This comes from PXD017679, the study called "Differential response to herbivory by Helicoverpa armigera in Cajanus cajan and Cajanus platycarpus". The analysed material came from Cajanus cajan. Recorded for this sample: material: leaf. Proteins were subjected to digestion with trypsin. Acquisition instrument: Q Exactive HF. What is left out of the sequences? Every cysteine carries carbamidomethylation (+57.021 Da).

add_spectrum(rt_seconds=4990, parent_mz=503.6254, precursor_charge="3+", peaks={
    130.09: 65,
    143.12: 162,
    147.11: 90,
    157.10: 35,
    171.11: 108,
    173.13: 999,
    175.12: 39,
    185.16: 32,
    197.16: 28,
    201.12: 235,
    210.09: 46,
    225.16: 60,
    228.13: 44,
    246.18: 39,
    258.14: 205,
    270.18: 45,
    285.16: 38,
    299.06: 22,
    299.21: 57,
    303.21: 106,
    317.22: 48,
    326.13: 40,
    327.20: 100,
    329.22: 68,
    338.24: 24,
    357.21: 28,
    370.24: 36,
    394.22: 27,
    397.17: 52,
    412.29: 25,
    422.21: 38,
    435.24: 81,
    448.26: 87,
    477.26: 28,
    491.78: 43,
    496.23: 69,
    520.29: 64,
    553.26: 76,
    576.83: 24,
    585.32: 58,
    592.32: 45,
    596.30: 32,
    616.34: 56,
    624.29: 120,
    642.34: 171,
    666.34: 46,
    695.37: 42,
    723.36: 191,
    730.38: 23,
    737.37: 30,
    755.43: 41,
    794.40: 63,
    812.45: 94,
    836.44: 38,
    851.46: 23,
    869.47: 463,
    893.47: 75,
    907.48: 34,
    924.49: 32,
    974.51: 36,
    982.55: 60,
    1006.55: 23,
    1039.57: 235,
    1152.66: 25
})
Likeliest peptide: SLGVIGLGGLGHMAVK [0.99]
Modifications: none | Calculated mass: 1507.8545 Da | Explained intensity: 67% | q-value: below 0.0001 | Residues whose order the peaks leave open: S1-L2
Annotated peaks:
  173.13 a2
  869.47 y9
  201.12 b2
  1039.57 y11
  258.14 b3
  642.34 y6
  327.20 int. GVIG
  812.45 y8
  147.11 y1
  448.26 y4
  435.24 y9^2
  329.22 a4
  130.09 y1-NH3
  520.29 y11^2
  982.55 y10
  585.32 y5
  299.21 y3-H2O
  397.17 int. GHMA
  317.22 y3
  270.18 int. LGV
  228.13 int. GLG
  491.78 y10^2
  755.43 y7
  326.13 int. GHM
  246.18 y2
  285.16 int. GLGG
  157.10 int. GV
  357.21 b4
  1152.66 y12
  576.83 y12^2
Further peaks fit a co-eluting peptide: LGIQEVHFLPFNPTDKR, charge 4, m/z 503.52; its peaks: b2 171.11, y1 175.12, y2 303.21, y5 616.34, y6 730.38, b8 924.49, y8 974.51